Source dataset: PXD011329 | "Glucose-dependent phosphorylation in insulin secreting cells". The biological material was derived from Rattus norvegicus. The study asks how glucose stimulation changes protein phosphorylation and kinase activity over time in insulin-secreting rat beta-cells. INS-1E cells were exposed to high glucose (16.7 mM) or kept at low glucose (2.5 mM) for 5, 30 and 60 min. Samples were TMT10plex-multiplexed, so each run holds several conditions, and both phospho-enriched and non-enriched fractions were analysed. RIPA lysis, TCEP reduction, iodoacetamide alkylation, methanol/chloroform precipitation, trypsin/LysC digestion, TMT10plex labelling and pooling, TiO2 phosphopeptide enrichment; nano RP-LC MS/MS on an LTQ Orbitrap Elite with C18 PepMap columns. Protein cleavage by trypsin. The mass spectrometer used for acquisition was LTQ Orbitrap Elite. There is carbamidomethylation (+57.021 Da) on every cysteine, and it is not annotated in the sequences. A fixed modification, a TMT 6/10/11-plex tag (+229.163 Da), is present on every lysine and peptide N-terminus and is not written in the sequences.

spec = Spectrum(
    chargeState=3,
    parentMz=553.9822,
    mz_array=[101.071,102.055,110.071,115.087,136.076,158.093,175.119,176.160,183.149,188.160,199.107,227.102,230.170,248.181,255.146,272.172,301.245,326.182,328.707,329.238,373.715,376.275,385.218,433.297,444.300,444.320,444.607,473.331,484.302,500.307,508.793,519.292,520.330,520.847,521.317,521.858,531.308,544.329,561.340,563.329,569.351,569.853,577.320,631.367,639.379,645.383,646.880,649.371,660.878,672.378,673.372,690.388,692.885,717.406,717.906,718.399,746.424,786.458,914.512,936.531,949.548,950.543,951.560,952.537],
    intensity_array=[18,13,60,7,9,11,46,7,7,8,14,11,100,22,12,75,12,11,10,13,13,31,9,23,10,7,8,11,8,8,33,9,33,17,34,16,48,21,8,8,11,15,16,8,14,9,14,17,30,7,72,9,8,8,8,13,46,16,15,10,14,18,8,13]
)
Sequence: NTVELQPESGK
Confidence: very strong
Also possible: none close
Mods: only the fixed ones | Precursor mass error: +0.2 ppm | Intensity explained: 35% | Protein: Protein phosphatase 1G (Ppm1g, F1LNI5) | Protein's organism: Rattus norvegicus | Residues the ladder does not order: N1-V3
Explained peaks:
230.170 → intact tag
673.372 → b(4)
746.424 → y(5)
520.330 → y(3)
376.275 → y(1)
433.297 → y(2)
544.329 → b(3)
101.071 → Imm-Q
649.371 → y(4)
786.458 → b(5)
914.512 → b(6)
373.715 → y(5)^2+
102.055 → Imm-E
631.367 → y(4)-H2O